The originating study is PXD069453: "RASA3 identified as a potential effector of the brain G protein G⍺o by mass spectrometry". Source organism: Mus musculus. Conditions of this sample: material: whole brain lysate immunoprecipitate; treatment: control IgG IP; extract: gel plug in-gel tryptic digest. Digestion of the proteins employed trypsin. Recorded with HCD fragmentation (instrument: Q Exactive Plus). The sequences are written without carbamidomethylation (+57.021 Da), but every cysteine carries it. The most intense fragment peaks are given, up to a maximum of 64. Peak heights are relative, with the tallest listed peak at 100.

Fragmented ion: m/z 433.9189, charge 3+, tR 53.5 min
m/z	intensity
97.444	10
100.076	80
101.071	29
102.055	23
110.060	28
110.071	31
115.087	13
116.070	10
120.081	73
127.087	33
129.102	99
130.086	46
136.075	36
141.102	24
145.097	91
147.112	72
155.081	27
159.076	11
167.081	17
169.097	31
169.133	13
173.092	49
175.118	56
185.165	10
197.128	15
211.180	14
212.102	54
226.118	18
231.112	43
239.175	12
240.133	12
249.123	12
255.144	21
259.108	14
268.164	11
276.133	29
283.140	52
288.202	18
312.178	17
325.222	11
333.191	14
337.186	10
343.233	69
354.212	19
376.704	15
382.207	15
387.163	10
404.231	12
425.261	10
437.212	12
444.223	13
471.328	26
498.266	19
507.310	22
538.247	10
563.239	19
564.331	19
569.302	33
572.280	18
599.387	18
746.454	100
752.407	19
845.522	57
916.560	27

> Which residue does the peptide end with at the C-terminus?
K, lysine.

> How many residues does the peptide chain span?
Number of residues: 13.

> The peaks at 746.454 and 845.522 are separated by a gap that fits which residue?
Between the peaks lies a gap of 99.068, matching valine (V), for which the residue mass is 99.068.

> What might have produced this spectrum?
ATGGPAVFQKPVK
Confidence: 99%

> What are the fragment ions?
imm Q at 101.071, imm F at 120.081, y1-H2O at 129.102, y1-NH3 at 130.086, int(PA-CO) at 141.102, a2 at 145.097, y1 at 147.112, b2-H2O at 155.081, int(TG) at 159.076, int(PA) at 169.097, int(PV-CO) at 169.133, b2 at 173.092, int(PV) at 197.128, b3-H2O at 212.102, int(GPA) at 226.118, int(PAV) at 268.164, int(FQ) at 276.133, int(GGPA) at 283.140, y3-H2O at 325.222, y3 at 343.233, int(QKP) at 354.212, int(FQK) at 404.231, b6-H2O at 437.212, y4 at 471.328, y9^2 at 507.310, y11^2 at 564.331, y5 at 599.387, y6 at 746.454, y7 at 845.522, y8 at 916.560